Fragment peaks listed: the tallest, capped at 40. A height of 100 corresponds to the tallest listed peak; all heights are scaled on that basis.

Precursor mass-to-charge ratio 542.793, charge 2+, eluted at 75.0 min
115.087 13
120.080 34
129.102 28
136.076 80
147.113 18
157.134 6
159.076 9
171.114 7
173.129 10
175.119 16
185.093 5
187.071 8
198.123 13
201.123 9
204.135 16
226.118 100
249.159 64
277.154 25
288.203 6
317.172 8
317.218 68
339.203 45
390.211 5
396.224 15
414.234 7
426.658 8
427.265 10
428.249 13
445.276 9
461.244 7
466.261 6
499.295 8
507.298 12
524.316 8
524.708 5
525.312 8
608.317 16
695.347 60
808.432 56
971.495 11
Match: LYLSFAQSR, probability 99%
Bond coverage: 7 of 8
Source protein: DNA 3'-5' helicase (uvrD, Q1LK20)
Taxon: Cupriavidus metallidurans
Residues whose order the peaks leave open: Q7-S8
Ion assignments: {"y1+": 175.119, "y3+": 390.211, "y4+": 461.244, "y5+": 608.317, "y6+": 695.347, "y7+": 808.432, "y8+": 971.495, "b2+": 277.154, "a2+": 249.159, "int LS-CO": 173.129, "int LS": 201.123, "immonium F": 120.080, "immonium Y": 136.076}

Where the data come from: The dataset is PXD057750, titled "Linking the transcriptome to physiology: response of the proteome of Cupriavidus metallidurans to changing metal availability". The sample was prepared from Cupriavidus metallidurans CH34. Experimental condition: medium: Tris-buffered mineral salt medium with sodium gluconate. Peptides were produced with trypsin as the protease. Acquired on Orbitrap Exploris 480 with HCD.